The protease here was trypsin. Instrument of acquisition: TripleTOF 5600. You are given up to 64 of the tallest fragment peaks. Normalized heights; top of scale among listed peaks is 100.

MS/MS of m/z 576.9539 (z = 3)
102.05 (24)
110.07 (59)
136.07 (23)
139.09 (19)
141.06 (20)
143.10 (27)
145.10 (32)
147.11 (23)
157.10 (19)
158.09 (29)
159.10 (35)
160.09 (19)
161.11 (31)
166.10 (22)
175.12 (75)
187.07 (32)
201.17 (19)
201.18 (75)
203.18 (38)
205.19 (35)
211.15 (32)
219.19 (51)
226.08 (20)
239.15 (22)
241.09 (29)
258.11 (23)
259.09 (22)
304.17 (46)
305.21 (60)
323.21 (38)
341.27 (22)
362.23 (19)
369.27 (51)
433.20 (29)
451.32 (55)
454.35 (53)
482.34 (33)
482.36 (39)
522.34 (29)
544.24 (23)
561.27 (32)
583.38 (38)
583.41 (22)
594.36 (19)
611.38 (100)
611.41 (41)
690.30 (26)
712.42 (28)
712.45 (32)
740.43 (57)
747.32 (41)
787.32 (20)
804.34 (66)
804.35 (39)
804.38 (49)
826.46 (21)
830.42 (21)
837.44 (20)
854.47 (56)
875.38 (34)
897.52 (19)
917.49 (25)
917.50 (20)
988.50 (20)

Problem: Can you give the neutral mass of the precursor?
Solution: (m/z − 1.00728) × 3 = 1727.840 Da.

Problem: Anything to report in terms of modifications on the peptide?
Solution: None to report.

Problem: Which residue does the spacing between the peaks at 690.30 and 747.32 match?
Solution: Gap: 57.02 | Match: glycine (G) | Residue mass: 57.02

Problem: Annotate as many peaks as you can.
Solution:
175.12 y1
304.17 y2
433.20 y3
561.27 y4
690.30 y5
747.32 y6
804.35 y7
875.38 y8
369.27 b3
482.34 b4
611.38 b5
740.43 b6
854.47 b7
158.09 y1-NH3
544.24 y4-NH3
787.32 y7-NH3
239.15 b2-NH3
594.36 b5-NH3
837.44 b7-NH3
341.27 a3
583.38 a5
102.05 imm E

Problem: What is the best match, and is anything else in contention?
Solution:
1. RVLLEENAGGEQEER, very high

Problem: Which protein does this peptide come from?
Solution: Allergen Ara h 1, clone P17 (P43237), residues 328 to 342; it is shared, with other genes numbering 7.

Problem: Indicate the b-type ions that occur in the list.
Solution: b3, b4, b5, b6 and b7.

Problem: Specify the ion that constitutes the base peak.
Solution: m/z 611.38: b5, the first 5 residues (RVLLE), charge 1+.